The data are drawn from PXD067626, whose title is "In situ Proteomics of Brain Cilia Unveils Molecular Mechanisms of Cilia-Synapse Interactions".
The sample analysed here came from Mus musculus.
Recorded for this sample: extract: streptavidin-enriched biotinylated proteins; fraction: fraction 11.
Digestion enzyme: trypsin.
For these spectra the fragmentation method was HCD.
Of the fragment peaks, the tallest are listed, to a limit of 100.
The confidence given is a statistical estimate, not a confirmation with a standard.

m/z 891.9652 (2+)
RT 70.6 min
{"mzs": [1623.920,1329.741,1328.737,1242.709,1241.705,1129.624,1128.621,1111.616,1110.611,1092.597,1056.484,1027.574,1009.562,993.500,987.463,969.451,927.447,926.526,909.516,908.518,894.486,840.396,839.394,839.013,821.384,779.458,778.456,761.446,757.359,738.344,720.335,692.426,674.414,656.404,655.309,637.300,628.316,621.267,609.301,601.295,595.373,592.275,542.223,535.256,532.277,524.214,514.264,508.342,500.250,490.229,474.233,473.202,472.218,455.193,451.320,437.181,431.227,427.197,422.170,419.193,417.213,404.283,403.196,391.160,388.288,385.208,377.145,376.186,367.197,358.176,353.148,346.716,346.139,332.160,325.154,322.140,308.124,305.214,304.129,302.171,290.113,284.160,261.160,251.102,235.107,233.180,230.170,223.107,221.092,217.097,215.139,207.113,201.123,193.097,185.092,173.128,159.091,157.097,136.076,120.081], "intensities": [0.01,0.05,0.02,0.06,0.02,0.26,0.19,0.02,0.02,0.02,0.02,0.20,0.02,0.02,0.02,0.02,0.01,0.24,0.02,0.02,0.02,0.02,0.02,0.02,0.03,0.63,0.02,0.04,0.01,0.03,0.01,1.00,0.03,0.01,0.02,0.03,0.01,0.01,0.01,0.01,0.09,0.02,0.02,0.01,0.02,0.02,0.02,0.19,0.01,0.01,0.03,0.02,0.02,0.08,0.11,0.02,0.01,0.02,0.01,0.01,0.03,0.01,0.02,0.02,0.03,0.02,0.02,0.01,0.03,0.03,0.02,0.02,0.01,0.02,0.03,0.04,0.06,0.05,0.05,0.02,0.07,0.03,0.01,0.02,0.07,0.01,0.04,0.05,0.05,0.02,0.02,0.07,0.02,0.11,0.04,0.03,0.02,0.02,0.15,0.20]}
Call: GYSFSLTTFSPSGK[TMTpro] 99%
Mods: a TMTpro tag on K14
Chemical formula: C76[13C]7H124N16[15N]2O25
Precursor mass error: -0.1 ppm
Intensity explained: 82%
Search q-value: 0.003
Protein: Proteasome subunit alpha type-2 (Psma2, P49722)
Measured neutral mass: 1781.916 Da
Order taken from the database: G1-Y2
Marked peaks:
* 451.320 = y1
* 508.342 = y2
* 595.373 = y3
* 692.426 = y4
* 779.458 = y5
* 926.526 = y6
* 1027.574 = y7
* 1128.621 = y8
* 1241.705 = y9
* 1328.737 = y10
* 221.092 = b2
* 308.124 = b3
* 455.193 = b4
* 542.223 = b5
* 655.309 = b6
* 674.414 = y4-H2O
* 761.446 = y5-H2O
* 908.518 = y6-H2O
* 1009.562 = y7-H2O
* 1110.611 = y8-H2O
* 290.113 = b3-H2O
* 437.181 = b4-H2O
* 524.214 = b5-H2O
* 637.300 = b6-H2O
* 738.344 = b7-H2O
* 839.394 = b8-H2O
* 193.097 = a2
* 427.197 = a4
* 157.097 = internal-SP-CO
* 173.128 = internal-SL-CO
* 185.092 = internal-SP
* 201.123 = internal-SL
* 207.113 = internal-SF-CO
* 215.139 = internal-LT
* 217.097 = internal-SF-H2O
* 223.107 = internal-YS-CO
* 235.107 = internal-SF
* 251.102 = internal-YS
* 284.160 = internal-SLT-H2O
* 302.171 = internal-SLT
* 304.129 = internal-SFS-H2O
* 322.140 = internal-SFS
* 332.160 = internal-FSP
* 419.193 = internal-FSPS
* 120.081 = immonium F
* 136.076 = immonium Y
* 305.214 = whole tag
* 840.396 = b8-H2O iso1
* 1111.616 = y8-H2O iso1
* 1129.624 = y8 iso1